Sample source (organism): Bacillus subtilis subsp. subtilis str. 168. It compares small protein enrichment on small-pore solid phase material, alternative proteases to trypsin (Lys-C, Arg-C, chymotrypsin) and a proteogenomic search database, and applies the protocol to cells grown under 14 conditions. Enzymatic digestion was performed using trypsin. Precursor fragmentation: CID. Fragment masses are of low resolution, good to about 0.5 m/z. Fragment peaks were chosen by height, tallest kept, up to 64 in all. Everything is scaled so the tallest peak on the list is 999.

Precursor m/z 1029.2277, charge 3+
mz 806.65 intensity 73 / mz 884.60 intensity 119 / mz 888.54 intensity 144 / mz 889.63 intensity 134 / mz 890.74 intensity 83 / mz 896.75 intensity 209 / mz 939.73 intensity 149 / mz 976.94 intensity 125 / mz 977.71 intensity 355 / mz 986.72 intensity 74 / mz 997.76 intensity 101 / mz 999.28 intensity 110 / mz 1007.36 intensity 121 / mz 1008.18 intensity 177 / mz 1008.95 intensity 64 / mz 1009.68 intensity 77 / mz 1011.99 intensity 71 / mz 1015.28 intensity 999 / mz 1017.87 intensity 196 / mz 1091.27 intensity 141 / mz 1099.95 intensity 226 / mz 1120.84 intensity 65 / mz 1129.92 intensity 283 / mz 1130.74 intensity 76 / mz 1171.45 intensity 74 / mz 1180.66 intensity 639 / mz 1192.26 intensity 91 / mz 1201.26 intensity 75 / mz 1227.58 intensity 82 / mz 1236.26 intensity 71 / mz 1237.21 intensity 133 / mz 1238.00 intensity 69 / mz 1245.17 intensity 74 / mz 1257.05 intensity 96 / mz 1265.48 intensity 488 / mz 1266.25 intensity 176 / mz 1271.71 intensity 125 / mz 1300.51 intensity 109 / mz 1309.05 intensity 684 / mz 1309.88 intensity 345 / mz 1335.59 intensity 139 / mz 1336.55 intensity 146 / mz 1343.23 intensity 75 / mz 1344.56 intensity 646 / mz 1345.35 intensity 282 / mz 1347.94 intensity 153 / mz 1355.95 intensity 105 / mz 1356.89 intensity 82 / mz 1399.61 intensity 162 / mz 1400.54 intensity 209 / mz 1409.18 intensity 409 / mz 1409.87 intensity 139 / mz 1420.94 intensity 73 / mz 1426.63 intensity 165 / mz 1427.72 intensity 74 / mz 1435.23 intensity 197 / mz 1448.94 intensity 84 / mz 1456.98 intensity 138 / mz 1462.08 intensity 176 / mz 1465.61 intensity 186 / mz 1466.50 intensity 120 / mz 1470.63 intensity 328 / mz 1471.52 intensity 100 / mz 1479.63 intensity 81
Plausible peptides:
1. [Carbamyl]-ILEASGLTYTIIRPGGLRNEPGTGTVSAAK 70%
Precursor neutral mass: 3084.661 Da
Peak identities:
| m/z | ion |
|---|---|
| 884.60 | y18^2 |
| 888.54 | y10 |
| 896.75 | y27^3 |
| 939.73 | y28^3 |
| 997.76 | y20^2 |
| 1099.95 | b20^2 |
| 1120.84 | y22-18^2 |
| 1129.92 | y22^2 |
| 1265.48 | y25^2 |
| 1309.05 | y26^2 |
| 1344.56 | y27^2 |
| 1355.95 | b26^2 |
| 1409.18 | y28^2 |
| 1435.23 | b28^2 |
| 1465.61 | y29^2 |
| 1470.63 | b29^2 |